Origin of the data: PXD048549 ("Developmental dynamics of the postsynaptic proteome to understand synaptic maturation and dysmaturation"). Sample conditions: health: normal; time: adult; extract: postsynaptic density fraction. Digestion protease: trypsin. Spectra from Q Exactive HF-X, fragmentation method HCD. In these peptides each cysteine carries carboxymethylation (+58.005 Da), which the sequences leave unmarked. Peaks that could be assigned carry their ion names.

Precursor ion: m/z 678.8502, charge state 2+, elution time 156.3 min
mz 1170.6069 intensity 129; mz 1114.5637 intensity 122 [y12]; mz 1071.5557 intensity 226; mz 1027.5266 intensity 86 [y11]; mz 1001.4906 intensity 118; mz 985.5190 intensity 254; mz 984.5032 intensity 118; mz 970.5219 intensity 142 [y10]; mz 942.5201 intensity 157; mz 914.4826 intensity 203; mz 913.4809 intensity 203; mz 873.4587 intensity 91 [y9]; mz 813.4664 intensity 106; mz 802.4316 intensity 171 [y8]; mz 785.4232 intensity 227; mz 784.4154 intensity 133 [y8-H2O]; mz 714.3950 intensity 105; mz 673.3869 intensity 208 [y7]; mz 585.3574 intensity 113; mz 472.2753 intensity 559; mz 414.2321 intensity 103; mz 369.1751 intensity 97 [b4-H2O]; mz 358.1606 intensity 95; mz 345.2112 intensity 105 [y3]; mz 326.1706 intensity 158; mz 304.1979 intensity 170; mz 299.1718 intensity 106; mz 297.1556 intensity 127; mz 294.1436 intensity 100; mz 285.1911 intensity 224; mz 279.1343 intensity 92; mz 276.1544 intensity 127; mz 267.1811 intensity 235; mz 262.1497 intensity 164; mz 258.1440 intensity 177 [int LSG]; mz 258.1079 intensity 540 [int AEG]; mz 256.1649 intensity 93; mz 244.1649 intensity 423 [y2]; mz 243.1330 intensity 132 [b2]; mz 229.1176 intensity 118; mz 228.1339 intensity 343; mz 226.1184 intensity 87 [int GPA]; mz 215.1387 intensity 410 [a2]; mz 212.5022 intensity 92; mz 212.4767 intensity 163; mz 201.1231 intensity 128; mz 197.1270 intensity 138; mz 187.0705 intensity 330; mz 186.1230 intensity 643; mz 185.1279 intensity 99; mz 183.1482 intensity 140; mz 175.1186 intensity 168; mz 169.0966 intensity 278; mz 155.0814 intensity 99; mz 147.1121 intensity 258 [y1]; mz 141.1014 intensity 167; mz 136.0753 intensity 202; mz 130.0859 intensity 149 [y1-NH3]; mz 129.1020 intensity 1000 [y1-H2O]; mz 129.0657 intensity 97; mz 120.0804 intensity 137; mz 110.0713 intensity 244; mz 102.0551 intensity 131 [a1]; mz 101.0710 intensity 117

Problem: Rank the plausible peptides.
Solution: ELSGPAEGASLTPK
Match probability: 99%

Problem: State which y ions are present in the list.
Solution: y1, y2, y3, y7, y8, y9, y10, y11 and y12.

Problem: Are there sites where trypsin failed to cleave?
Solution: None.

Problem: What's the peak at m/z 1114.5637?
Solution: m/z 1114.5637 corresponds to y12, i.e. the last 12 residues (SGPAEGASLTPK), charge 1+.

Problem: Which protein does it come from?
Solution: SRC kinase signaling inhibitor 1 (SRCIN1, F7FFT2, Callithrix jacchus), residues 906 to 919.